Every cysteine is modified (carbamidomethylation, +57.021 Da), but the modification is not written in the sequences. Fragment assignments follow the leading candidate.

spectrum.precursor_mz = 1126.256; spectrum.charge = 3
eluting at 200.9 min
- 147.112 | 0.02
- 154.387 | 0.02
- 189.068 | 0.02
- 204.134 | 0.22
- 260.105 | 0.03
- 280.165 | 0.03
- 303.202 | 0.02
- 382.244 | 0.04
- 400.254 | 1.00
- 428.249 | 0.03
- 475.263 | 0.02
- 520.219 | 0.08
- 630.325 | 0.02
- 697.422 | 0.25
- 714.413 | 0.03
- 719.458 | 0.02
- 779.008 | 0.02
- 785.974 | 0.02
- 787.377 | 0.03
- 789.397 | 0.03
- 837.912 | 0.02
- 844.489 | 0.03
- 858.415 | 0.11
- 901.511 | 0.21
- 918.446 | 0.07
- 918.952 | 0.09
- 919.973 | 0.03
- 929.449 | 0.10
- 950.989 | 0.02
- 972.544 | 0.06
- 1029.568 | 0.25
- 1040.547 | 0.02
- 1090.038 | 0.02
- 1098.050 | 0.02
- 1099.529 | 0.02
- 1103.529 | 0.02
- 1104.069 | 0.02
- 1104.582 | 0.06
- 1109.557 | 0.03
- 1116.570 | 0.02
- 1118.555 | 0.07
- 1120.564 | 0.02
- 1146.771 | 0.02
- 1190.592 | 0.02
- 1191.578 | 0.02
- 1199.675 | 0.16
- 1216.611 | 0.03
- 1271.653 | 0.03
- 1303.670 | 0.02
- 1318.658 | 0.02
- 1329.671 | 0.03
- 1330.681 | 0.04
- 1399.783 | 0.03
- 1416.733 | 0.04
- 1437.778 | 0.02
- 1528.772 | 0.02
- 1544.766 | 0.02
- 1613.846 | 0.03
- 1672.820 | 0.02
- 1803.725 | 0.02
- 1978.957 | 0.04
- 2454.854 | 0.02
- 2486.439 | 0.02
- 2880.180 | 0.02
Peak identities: 147.112 [y_1] | 189.068 [b_2] | 204.134 [y_2] | 260.105 [b_3] | 303.202 [y_3] | 382.244 [y_4-H2O] | 400.254 [y_4] | 520.219 [b_5] | 697.422 [y_7] | 787.377 [b_8] | 844.489 [y_8] | 858.415 [b_9] | 901.511 [y_9] | 929.449 [b_10] | 972.544 [y_10] | 1029.568 [y_11] | 1199.675 [y_13] | 1329.671 [b_14] | 1330.681 [b_14 M+1] | 1399.783 [y_15] | 1544.766 [b_16] | 1672.820 [b_17]
Plausible peptides: {"GMAPYGPLAASSLLSQQYAASLGLGAGFPSIPVGK": "99%"}
PTMs: none
Elemental formula: C154H242N38O45S
Source protein: Protein LSM14 homolog B (LSM14B, Q9BX40)
Position in protein: 119-153
Precursor neutral mass: 3375.746 Da
Order not shown by the fragments: G1-M2, P4-Y5, G6-L8, S11-L14, S15-Q16, Y18-A20, S21-L22, G23-L24, P29-I31

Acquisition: Sample source (organism): Homo sapiens. Recorded for this sample: material: cells; strain: 143B.TK- and its rho0 derivative (mixed); method: SILAC labelling, Q Exactive; silac mix: rho0 cells versus parental 143B.TK- cells; fraction: pH 11. The protein sample was treated with trypsin for digestion. Fragmentation method: HCD.